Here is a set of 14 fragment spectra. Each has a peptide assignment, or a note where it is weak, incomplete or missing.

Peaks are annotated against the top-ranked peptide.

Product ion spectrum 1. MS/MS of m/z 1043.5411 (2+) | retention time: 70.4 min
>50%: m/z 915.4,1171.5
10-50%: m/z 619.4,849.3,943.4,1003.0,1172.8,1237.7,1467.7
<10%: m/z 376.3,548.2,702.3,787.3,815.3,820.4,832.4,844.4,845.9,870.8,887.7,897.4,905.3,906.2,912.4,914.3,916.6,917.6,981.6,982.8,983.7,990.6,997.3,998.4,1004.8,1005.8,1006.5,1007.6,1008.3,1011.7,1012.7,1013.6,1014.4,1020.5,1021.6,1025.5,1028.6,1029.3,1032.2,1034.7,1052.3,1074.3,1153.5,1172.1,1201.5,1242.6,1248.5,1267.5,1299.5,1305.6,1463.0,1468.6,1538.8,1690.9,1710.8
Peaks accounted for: 548.2 is b3; 619.4 is b4; 787.3 is b6; 844.4 is b7; 849.3 is y7; 915.4 is b8; 916.6 is b8 iso1; 1012.7 is b9; 1013.6 is b9 iso1; 1034.7 is precursor-H2O^2; 1153.5 is y10-H2O; 1171.5 is y10; 1237.7 is b11; 1242.6 is y11; 1299.5 is y12; 1467.7 is y14; 1468.6 is y14 iso1; 1538.8 is y15; 1690.9 is b15; 1710.8 is y17
Hits:
1. (+304.21)-ATAAPAGAPPQPQDLEFT (confidence 0.99)
Precursor mass error: -1.3 ppm
Share of listed intensity explained: 66%
Bond coverage: 9 of 17
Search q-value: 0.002
Taxon: Homo sapiens
Observed mass: 2085.068 Da

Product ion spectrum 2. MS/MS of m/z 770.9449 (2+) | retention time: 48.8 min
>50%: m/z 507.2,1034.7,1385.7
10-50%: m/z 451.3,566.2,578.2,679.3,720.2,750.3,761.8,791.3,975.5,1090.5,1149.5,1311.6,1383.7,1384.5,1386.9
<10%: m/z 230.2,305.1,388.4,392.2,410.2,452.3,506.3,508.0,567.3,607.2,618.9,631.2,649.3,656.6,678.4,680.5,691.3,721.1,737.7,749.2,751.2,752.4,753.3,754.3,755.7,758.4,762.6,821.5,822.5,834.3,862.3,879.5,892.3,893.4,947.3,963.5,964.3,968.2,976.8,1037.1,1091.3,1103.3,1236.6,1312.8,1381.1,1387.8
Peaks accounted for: 392.2 is b1; 451.3 is y1; 452.3 is y1 iso1; 507.2 is b2; 508.0 is b2 iso1; 566.2 is y2; 567.3 is y2 iso1; 578.2 is b3; 649.3 is b4; 679.3 is y3; 680.5 is y3 iso1; 720.2 is b5; 721.1 is b5 iso1; 750.3 is y4; 751.2 is y4 iso1; 761.8 is precursor-H2O^2; 791.3 is b6; 821.5 is y5; 822.5 is y5 iso1; 862.3 is b7; 963.5 is y7; 975.5 is b8; 1034.7 is y8; 1090.5 is b9; 1091.3 is b9 iso1; 1149.5 is y9
Hits:
1. (+304.21)-SN(+0.98)AAAAALDK(+304.21) (confidence 0.99)
Precursor mass error: -0.1 ppm
Share of listed intensity explained: 66%
Bond coverage: 9 of 9
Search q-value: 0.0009
Observed mass: 1539.875 Da

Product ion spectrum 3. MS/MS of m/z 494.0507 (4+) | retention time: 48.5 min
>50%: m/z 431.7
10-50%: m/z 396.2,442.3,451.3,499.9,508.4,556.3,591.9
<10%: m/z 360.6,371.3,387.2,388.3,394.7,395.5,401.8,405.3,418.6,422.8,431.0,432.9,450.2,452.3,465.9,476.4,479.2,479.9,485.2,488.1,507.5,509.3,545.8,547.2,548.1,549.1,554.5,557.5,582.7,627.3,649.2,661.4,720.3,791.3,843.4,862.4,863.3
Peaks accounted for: 396.2 is b6^2; 431.7 is b7^2; 442.3 is y2^2 or y7^3; 451.3 is y1; 452.3 is y1 iso1; 499.9 is y3^2; 545.8 is b9^2; 556.3 is y4^2; 591.9 is y5^2; 627.3 is y6^2; 649.2 is b4; 720.3 is b5; 791.3 is b6; 862.4 is b7; 863.3 is b7 iso1
Hits:
1. (+304.21)-SN(+0.98)AAAAALDK(+304.21)K(+304.21) (confidence 0.95)
Precursor mass error: -1.9 ppm
Share of listed intensity explained: 69%
Bond coverage: 7 of 10
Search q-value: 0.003
Observed mass: 1972.174 Da

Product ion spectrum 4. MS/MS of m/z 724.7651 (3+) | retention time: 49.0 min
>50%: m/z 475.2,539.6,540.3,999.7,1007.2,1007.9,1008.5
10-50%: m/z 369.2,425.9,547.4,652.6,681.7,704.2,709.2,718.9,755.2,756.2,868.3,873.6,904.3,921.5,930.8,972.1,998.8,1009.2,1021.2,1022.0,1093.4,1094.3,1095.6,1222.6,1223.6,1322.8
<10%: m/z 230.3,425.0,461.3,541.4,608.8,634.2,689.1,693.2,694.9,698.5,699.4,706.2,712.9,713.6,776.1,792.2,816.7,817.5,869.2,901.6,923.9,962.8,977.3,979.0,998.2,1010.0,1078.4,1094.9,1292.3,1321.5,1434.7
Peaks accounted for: 369.2 is b1^2 or y6-H2O^2; 425.9 is y3 or b2^2; 475.2 is b3^2; 539.6 is b4^2; 547.4 is y9^2; 652.6 is b6^2; 755.2 is y6; 756.2 is y6 iso1; 816.7 is b9^2; 868.3 is y7; 869.2 is y7 iso1; 873.6 is b10^2; 921.5 is b11-H2O^2 or a3; 930.8 is b11^2; 998.8 is b12^2; 1078.4 is b4; 1093.4 is y9; 1222.6 is y10; 1223.6 is y10 iso1; 1321.5 is y11; 1434.7 is y12
Hits:
1. (+304.21)-K(+304.21)LVEPQISELNHR selected as M+1 (confidence 0.98)
Share of listed intensity explained: 39%
Bond coverage: 10 of 12
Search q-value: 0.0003
Taxon: Homo sapiens
Observed mass: 2171.273 Da (M+1 peak)

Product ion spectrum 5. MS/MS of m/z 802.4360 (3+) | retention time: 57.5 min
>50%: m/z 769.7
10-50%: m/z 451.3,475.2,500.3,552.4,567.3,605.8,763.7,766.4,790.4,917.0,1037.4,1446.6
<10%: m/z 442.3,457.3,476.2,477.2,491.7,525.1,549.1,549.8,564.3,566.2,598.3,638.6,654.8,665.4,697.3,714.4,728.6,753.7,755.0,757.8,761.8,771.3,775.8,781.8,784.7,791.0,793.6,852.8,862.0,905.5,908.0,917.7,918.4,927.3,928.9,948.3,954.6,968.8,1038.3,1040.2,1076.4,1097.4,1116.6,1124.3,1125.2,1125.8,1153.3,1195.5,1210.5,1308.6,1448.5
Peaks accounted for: 451.3 is y1; 475.2 is b2-H3PO4; 476.2 is b2-H3PO4 iso1; 500.3 is b7-H3PO4^2; 552.4 is y2; 598.3 is y9^2; 605.8 is b8^2 or b9-H3PO4^2; 665.4 is y3; 766.4 is y4; 769.7 is precursor-H3PO4^3; 771.3 is b13-H3PO4^2; 917.0 is y15^2; 918.4 is b15-H2O^2; 954.6 is y6
Hits:
1. (+304.21)-TS(+79.97)PGRVDLPGSSTTLTK(+304.21) (confidence 0.90)
2. (+304.21)-T(+79.97)SPGRVDLPGSSTTLTK(+304.21) (confidence 0.05)
Positional isomers that this scan does not fully resolve.
Precursor mass error: +0.1 ppm
Share of listed intensity explained: 46%
Bond coverage: 7 of 16
Taxon: Homo sapiens
Observed mass: 2404.286 Da

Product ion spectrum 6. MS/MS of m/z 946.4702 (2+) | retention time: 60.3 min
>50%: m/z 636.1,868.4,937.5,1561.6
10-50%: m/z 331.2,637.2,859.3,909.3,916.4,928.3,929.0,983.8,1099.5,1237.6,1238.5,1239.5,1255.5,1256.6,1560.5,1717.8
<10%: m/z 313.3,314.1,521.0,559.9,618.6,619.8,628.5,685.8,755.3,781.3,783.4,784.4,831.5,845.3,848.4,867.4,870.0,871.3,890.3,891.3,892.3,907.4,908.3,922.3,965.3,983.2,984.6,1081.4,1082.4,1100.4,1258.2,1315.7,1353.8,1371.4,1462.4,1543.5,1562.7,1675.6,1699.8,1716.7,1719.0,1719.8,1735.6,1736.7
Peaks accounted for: 331.2 is y2; 521.0 is b2; 628.5 is y10^2; 636.1 is b3; 637.2 is b3 iso1; 685.8 is y11^2; 755.3 is a4; 783.4 is b4; 859.3 is b12^2; 870.0 is b5; 890.3 is y7-H2O; 891.3 is y7-NH3; 908.3 is y7; 965.3 is b6-H2O; 983.2 is b6; 1237.6 is y10-H2O; 1238.5 is y10-NH3; 1239.5 is y10-NH3 iso1; 1255.5 is y10; 1560.5 is b11; 1699.8 is b12-NH3; 1716.7 is b12
Hits:
1. (+304.21)-SEDFSLPAYMDRR selected as M+1 (confidence 0.99)
Share of listed intensity explained: 34%
Bond coverage: 7 of 12
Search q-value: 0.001
Taxon: Homo sapiens
Observed mass: 1890.926 Da (M+1 peak)

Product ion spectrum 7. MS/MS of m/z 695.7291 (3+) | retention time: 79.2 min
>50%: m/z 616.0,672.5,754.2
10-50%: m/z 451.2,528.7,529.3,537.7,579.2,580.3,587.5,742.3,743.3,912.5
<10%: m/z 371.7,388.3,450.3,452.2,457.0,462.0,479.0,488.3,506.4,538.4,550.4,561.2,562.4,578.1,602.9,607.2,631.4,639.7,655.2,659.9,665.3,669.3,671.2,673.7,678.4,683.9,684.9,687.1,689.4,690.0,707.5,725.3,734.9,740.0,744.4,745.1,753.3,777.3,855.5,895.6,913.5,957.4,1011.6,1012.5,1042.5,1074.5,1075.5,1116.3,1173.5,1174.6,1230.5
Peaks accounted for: 371.7 is y3^2; 451.2 is y1; 452.2 is y1 iso1; 488.3 is b6^2; 506.4 is y6^2; 528.7 is b7-H2O^2; 537.7 is b7^2; 561.2 is y2-H2O; 579.2 is y2; 580.3 is y2 iso1; 587.5 is b8^2; 616.0 is b9^2; 672.5 is b10^2; 725.3 is y3-NH3; 742.3 is y3; 743.3 is y3 iso1; 754.2 is b11^2; 855.5 is y4; 912.5 is y5; 913.5 is y5 iso1; 957.4 is b6-H2O; 1011.6 is y6; 1074.5 is b7; 1075.5 is b7 iso1; 1173.5 is b8; 1230.5 is b9
Hits:
1. (+304.21)-DPLN(+0.98)ETVVGLYQK(+304.21) (confidence 0.65)
Observed mass: 2084.165 Da

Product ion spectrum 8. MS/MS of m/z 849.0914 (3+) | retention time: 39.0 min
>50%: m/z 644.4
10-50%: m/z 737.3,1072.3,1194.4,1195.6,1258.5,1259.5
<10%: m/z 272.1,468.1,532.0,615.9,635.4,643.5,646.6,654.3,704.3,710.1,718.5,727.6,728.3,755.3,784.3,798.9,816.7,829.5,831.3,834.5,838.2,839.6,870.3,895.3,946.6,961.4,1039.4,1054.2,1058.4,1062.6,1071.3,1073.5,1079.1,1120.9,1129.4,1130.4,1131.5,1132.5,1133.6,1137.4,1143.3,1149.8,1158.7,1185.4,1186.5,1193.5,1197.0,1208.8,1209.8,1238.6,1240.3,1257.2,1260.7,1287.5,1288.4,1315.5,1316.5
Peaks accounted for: 615.9 is y8^2; 635.4 is y9-H2O^2; 644.4 is y9^2; 654.3 is b3; 728.3 is y11-H2O^2; 737.3 is y11^2 or b4-H2O; 755.3 is b4; 829.5 is y13-H2O^2; 838.2 is y13^2; 870.3 is b5; 946.6 is y15^2; 961.4 is y5; 1039.4 is y17^2; 1072.3 is b7; 1073.5 is b7 iso1; 1137.4 is b16^2; 1258.5 is b9; 1259.5 is b9 iso1; 1315.5 is b10; 1316.5 is b10 iso1
Hits:
1. (+304.21)-YGETDSDADGPATQEK(+304.21)PR (confidence 0.99)
Precursor mass error: -2.6 ppm
Share of listed intensity explained: 59%
Bond coverage: 9 of 17
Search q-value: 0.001
Taxon: Homo sapiens
Observed mass: 2544.252 Da

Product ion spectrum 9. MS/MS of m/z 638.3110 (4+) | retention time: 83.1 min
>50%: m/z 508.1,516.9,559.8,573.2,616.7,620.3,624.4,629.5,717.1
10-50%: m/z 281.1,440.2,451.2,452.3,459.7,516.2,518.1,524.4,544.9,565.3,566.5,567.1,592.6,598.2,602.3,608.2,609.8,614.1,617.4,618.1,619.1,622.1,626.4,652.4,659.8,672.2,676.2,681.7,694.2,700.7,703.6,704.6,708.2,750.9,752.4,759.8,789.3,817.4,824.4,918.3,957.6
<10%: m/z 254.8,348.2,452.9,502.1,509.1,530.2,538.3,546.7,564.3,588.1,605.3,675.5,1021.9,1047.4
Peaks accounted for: 254.8 is y2^2; 451.2 is y1; 452.3 is y5^2; 502.1 is y11^3; 508.1 is y2; 509.1 is y2 iso1; 516.9 is y6^2; 559.8 is b10^2; 588.1 is b5-NH3 or y13^3; 605.3 is b5; 624.4 is b11^2; 652.4 is y9^2; 659.8 is b12^2; 676.2 is b6; 703.6 is b13^2; 717.1 is y10^2; 750.9 is b14-H2O^2; 752.4 is y11^2; 759.8 is b14^2; 789.3 is b7; 824.4 is b15^2; 918.3 is b8; 957.6 is b17^2; 1021.9 is b18^2; 1047.4 is b9
Hits:
1. M(+15.99)ELQSALEEAEASLEHEEGK(+304.21) (confidence 0.99)
Precursor mass error: +0.8 ppm
Share of listed intensity explained: 44%
Bond coverage: 14 of 19
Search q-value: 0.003
Taxon: Homo sapiens
Observed mass: 2549.215 Da

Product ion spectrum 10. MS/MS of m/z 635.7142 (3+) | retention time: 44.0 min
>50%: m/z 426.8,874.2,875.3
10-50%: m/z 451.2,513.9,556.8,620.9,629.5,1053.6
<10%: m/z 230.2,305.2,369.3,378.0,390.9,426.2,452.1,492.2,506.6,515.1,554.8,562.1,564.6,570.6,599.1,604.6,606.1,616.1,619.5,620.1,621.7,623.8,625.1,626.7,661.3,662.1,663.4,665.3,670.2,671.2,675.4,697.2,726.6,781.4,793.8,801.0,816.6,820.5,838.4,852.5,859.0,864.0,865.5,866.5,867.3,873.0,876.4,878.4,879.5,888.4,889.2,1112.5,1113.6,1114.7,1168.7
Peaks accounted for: 426.8 is b2^2; 451.2 is y1; 452.1 is y1 iso1; 556.8 is b4^2; 564.6 is y2; 620.9 is b5^2; 793.8 is y4; 852.5 is b2; 1053.6 is y6; 1168.7 is y7
Hits:
1. (+304.21)-K(+304.21)N(+0.98)MEQTIK(+304.21) (confidence 0.99)
Precursor mass error: -0.8 ppm
Share of listed intensity explained: 25%
Bond coverage: 6 of 7
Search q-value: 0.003
Observed mass: 1904.121 Da

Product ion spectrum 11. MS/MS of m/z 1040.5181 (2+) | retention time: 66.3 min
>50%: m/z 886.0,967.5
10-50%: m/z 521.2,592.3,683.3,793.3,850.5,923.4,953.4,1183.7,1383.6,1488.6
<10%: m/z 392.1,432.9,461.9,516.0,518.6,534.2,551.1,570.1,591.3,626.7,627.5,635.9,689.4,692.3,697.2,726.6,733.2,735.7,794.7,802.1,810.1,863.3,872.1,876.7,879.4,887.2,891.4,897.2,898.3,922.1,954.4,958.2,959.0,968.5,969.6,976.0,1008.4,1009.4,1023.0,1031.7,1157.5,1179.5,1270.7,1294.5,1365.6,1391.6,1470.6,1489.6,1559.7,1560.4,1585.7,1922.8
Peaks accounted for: 392.1 is b1; 521.2 is b2; 592.3 is b3; 626.7 is b9-H2O^2; 683.3 is b10-H2O^2; 689.4 is b4; 692.3 is b10^2; 697.2 is y6; 793.3 is b12^2 or y7-NH3; 850.5 is b13^2; 879.4 is y8-H2O; 886.0 is b14^2; 897.2 is y8; 923.4 is b6; 967.5 is b15^2; 1008.4 is a7; 1157.5 is y10; 1183.7 is b8; 1270.7 is b9; 1294.5 is y11; 1365.6 is b10-H2O; 1383.6 is b10; 1391.6 is y12; 1488.6 is y13; 1489.6 is y13 iso1; 1559.7 is y14; 1585.7 is b12
Hits:
1. (+304.21)-SEAPPHIFSISDNAYQ (confidence 0.99)
Precursor mass error: -0.8 ppm
Share of listed intensity explained: 75%
Bond coverage: 13 of 15
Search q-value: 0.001
Observed mass: 2079.022 Da

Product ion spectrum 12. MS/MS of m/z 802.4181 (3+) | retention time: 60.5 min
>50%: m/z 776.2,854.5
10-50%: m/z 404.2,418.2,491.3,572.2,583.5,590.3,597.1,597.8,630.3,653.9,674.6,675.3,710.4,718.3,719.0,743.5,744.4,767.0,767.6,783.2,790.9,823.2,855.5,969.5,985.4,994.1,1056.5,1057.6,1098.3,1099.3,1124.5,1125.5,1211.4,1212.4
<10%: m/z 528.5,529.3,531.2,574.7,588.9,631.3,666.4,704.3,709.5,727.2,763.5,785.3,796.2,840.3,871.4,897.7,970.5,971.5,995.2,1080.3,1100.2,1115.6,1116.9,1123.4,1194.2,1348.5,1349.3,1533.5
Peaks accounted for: 418.2 is b1; 531.2 is b2; 597.1 is y10-H2O^2 or b8^2; 630.3 is b3; 631.3 is b3 iso1; 653.9 is b9^2; 675.3 is y11^2; 709.5 is b10-H2O^2; 710.4 is y12^2; 718.3 is b10^2; 743.5 is b4; 744.4 is b4 iso1; 767.0 is b11-H2O^2 or y13^2; 776.2 is b11^2; 783.2 is y6; 796.2 is precursor-H2O^3; 854.5 is y7; 855.5 is y7 iso1; 871.4 is b5; 969.5 is y8 or b15-H2O^2; 994.1 is y17^2; 1056.5 is b7; 1057.6 is b7 iso1; 1080.3 is y9-H2O; 1098.3 is y9; 1099.3 is y9 iso1; 1115.6 is b17^2; 1211.4 is y10; 1348.5 is y11; 1533.5 is y13
Hits:
1. (+304.21)-ILVIQNAHLEDAGNYNC(+57.02)R selected as M+1 (confidence 0.99)
Share of listed intensity explained: 60%
Bond coverage: 13 of 17
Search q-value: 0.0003
Taxon: Homo sapiens
Observed mass: 2404.232 Da (M+1 peak)

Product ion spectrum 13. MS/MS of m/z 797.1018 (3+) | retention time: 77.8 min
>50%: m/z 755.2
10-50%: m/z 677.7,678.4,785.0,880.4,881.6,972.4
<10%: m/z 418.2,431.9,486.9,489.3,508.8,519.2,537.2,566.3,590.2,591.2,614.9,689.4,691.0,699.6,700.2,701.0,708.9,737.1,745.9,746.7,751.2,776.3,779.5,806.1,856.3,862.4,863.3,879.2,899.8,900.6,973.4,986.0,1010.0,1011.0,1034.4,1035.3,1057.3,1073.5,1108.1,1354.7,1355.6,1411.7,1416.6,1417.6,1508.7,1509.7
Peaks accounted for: 418.2 is b1; 486.9 is y8^2; 590.2 is y5; 591.2 is y5 iso1; 677.7 is y12^2; 678.4 is b3; 708.9 is b11^2; 755.2 is y14^2; 779.5 is b4; 862.4 is b5-H2O; 863.3 is b5-H2O iso1; 880.4 is b5; 881.6 is b5 iso1; 899.8 is b14^2; 972.4 is y8; 1034.4 is b7; 1035.3 is b7 iso1; 1057.3 is b17^2; 1073.5 is y9; 1354.7 is y12; 1355.6 is y12 iso1; 1411.7 is y13; 1416.6 is b11; 1417.6 is b11 iso1; 1508.7 is y14; 1509.7 is y14 iso1
Hits:
1. (+304.21)-LPYTTPGPPSTPWVTNVTR selected as M+1 (confidence 0.99)
Share of listed intensity explained: 71%
Bond coverage: 10 of 18
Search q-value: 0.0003
Taxon: Homo sapiens
Observed mass: 2388.284 Da (M+1 peak)

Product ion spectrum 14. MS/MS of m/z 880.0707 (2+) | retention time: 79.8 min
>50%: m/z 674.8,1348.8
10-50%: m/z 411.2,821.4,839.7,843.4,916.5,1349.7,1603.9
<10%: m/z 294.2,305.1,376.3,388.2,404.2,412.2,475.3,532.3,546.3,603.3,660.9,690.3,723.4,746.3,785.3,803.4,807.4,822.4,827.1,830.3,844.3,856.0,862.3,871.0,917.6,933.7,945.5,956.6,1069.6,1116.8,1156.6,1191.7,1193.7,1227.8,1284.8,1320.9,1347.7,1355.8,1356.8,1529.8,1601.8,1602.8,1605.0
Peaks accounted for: 404.2 is b1; 411.2 is y4; 412.2 is y4 iso1; 475.3 is b2; 532.3 is b3; 603.3 is b4; 674.8 is b8^2; 690.3 is b5; 723.4 is b9^2; 785.3 is b6-H2O; 803.4 is b6; 821.4 is b11^2; 843.4 is y5; 844.3 is y5 iso1; 871.0 is precursor-H2O^2; 916.5 is b7; 917.6 is b7 iso1; 956.6 is y6; 1156.6 is y8; 1284.8 is y10; 1348.8 is b8; 1349.7 is b8 iso1; 1355.8 is y11; 1356.8 is y11 iso1
Hits:
1. (+304.21)-VAGASLLK(+304.21)PPVV (confidence 0.99)
Precursor mass error: +0.2 ppm
Share of listed intensity explained: 78%
Bond coverage: 10 of 11
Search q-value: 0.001
Taxon: Homo sapiens
Observed mass: 1758.127 Da

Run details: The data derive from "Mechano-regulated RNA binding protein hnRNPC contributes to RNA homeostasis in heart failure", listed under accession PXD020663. Material from Homo sapiens was analysed. The enzyme used for digestion was trypsin. The fragmentation method was CID, and the measurements were made on Orbitrap Fusion Lumos. Low-resolution MS/MS; allow 0.5 m/z on fragment masses.